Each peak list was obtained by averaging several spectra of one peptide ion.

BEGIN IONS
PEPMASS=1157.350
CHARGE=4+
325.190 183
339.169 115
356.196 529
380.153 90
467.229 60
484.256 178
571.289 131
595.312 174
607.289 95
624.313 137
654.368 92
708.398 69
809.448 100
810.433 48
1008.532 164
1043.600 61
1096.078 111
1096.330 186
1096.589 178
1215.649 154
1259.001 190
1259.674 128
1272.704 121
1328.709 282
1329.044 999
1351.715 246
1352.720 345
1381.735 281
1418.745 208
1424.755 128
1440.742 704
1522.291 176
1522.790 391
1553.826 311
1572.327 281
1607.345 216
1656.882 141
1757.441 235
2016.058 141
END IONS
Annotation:
mz,ion
595.312,y5
708.398,y6
809.448,y7
1440.742,y12
1553.826,y13
2016.058,y17
1008.532,y17^2
1522.291,y26^2
1607.345,y28^2
1656.882,y29^2
1259.001,y33^3
1329.044,y35^3
1352.720,y36^3
1381.735,y37^3
356.196,b3
484.256,b4
571.289,b5
339.169,b3-NH3
467.229,b4-NH3
624.313,b6-H2O
1522.790,y26^2 13C
Possible sequences: {"NLQQSAPIN[Deamidated]FSLVAVNLDQKQPGFPEHVLPEYLETLGVEYK": "55%", "NLQQSAPINFSLVAVN[Deamidated]LDQKQPGFPEHVLPEYLETLGVEYK": "35%"}
These differ only in where the modification sits.

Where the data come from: The biological source of the sample is Escherichia coli. Fragmentation was done with HCD.